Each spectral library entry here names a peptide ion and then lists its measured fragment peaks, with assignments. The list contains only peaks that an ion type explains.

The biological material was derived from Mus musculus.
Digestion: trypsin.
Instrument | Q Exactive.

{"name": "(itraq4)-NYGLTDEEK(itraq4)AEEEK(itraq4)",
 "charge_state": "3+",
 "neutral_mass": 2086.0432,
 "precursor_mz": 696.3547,
 "Mz": [136.076,145.108,259.152,291.214,402.247,420.258,479.238,549.301,592.325,631.331,640.334,678.348,748.377,749.382,808.394,833.425,890.415,914.956],
 "RelativeIntensity": [281,633,333,1000,107,164,82,93,78,103,140,121,90,207,88,111,91,80],
 "assignment": ["imm. Y","tag ion","b1","y1","y2-H2O","y2","b3","y3","b4","y8-H2O(2+)","y8(2+)","y4","y10(2+)","y5","b6","y12(2+)","b13-NH3(2+)","y13(2+)"]}
Chance of being right: 0.99

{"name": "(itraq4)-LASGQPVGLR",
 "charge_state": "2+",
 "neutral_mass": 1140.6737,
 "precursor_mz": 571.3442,
 "Mz": [145.108,158.092,175.119,230.198,254.150,258.193,328.198,329.230,345.224,367.234,398.252,416.261,473.285,524.319,541.346,573.348,601.343,669.405,726.426,795.449,813.458,854.488,866.487,867.474,884.494],
 "RelativeIntensity": [481,125,423,141,52,193,84,46,79,40,48,50,75,217,300,64,313,41,195,94,380,50,95,42,1000],
 "assignment": ["tag ion","y1-NH3","y1","a1","int(PVG)","b1","y3-NH3","b2","y3","int(PVGL)","b3-H2O","b3","b4","y5-NH3","y5","a5","b5","y6","y7","y8-H2O","y8","b8","y9-H2O","y9-NH3","y9"]}
Chance of being right: 0.99

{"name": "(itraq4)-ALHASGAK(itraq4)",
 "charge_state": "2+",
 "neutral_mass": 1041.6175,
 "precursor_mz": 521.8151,
 "Mz": [110.071,145.108,188.149,209.103,216.145,291.214,301.235,322.189,329.229,357.704,362.252,419.275,438.294,466.287,488.295,506.305,512.811,537.327,559.332,577.342,714.402,827.486],
 "RelativeIntensity": [181,301,69,64,336,534,119,64,303,164,130,230,284,278,72,922,77,160,101,1000,513,189],
 "assignment": ["imm. H","tag ion","a1","int(HA)","b1","y1","a2","int(LHA)","b2","y6(2+)","y2","y3","a3","b3","y4-H2O","y4","p-H2O(2+)","b4","y5-H2O","y5","y6","y7"]}
Chance of being right: 0.99

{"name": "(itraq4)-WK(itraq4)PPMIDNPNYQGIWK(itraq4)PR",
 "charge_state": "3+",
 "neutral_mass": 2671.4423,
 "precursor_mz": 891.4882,
 "Mz": [136.076,145.109,159.092,171.112,175.119,212.103,229.100,272.171,326.153,331.188,350.722,370.256,375.165,439.237,457.210,459.285,464.769,521.313,544.371,554.263,575.391,578.825,603.386,627.333,629.389,635.845,668.307,730.449,843.532,900.553,928.533,1011.590,1028.613,1191.675,1305.729,1402.770],
 "RelativeIntensity": [465,825,150,148,407,541,165,523,160,220,149,206,197,132,165,205,571,161,156,361,283,543,805,202,167,312,498,469,174,1000,191,243,474,487,213,360],
 "assignment": ["imm. Y","tag ion","imm. W","int(GI)","y1","int(NP)","int(PM)","y2","int(PPM)","b1","b3(2+)","int(K(itraq4)P)","int(PNY)","int(PPMI)","int(PMID)","int(WK(itraq4))","b5(2+)","b6(2+)","y3","int(PPMID)","a2","b7(2+)","b2","b8-NH3(2+)","int(GIWK(itraq4))","b8(2+)","int(PPMIDN)","y4","y5","y6","b5","y7-NH3","y7","y8","y9","y10"]}
Chance of being right: 0.99